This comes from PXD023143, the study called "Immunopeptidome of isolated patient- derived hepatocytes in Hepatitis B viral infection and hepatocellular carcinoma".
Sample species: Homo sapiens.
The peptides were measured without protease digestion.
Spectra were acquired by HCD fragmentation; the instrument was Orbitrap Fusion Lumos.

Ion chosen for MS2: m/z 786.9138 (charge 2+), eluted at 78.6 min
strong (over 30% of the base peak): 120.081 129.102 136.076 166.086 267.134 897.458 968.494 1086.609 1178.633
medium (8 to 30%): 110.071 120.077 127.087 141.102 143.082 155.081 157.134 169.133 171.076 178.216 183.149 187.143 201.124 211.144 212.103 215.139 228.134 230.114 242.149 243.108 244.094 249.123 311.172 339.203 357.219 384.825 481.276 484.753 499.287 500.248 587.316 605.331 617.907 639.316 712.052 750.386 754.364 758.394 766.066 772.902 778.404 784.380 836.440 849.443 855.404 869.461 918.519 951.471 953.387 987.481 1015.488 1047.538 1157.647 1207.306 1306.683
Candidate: ITNNGIHFAPLQTF, firm
Mods: none
Calculated monoisotopic mass: 1571.8096 Da
Matched intensity: 52%
Protein: Short/branched chain specific acyl-CoA dehydrogenase, mitochondrial (ACADSB, P45954)
Protein positions: 44-57
Organism: Homo sapiens
Fragment ions: imm H (110.071), imm F (120.081), y1 (166.086), int. PL-CO (183.149), a2 (187.143), int. PL (211.144), int. QT-H2O (212.103), b2 (215.139), int. QT (230.114), int. LQ (242.149), y2-H2O (249.123), y2 (267.134), b3-H2O (311.172), int. PLQ (339.203), b9^2 (484.753), b5 (500.248), y5-H2O (587.316), y5 (605.331), b7 (750.386), parent-NH3^2 (778.404), a8 (869.461), b8 (897.458), b9-NH3 (951.471), b9 (968.494), b10-H2O (1047.538), b11 (1178.633), b12 (1306.683)